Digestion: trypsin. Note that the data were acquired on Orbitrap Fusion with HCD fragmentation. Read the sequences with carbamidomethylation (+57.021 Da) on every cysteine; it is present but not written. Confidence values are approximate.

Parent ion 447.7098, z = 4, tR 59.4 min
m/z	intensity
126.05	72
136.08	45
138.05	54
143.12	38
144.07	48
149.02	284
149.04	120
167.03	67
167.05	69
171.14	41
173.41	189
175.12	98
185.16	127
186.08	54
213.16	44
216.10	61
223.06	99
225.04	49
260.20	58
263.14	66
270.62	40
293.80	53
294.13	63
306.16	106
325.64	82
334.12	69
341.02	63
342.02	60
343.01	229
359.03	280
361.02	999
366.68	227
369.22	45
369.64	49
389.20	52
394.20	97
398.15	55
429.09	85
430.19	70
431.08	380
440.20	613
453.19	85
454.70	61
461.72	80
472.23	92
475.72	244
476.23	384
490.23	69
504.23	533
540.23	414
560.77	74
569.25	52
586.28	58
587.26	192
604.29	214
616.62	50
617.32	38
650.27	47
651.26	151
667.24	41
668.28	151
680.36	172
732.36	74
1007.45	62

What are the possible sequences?
VLHHMGGM(ox)AGLQSM(ox)MR
Posterior probability: 0.85
Close rivals: VLHHMGGM(ox)AGLQSMM(ox)R 0.15

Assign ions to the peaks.
440.20 = b(8)++, 504.23 = b(10)++, 540.23 = y(4)+, 476.23 = y(4)-CH4SO+, 475.72 = b(9)++, 366.68 = b(7)++, 604.29 = y(5)-CH4SO+, 668.28 = y(5)+, 651.26 = y(5)-NH3+, 185.16 = a(2)+, 306.16 = y(2)+, 175.12 = y(1)+, 453.19 = y(3)+, 325.64 = y(5)-H2O++, 732.36 = b(7)+, 560.77 = b(11)++, 1007.45 = b(10)+, 293.80 = b(8)+++, 389.20 = y(3)-CH4SO+, 650.27 = y(5)-H2O+, 213.16 = b(2)+, 270.62 = y(4)++

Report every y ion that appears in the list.
y1, y2, y3, y4 and y5.

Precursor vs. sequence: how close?
Calculated m/z 447.7098 implies an error of +0.1 ppm.

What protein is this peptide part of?
Signal recognition particle subunit SRP54 (SRP54, P61011), residues 470 to 485.

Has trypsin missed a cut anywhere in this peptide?
No missed sites.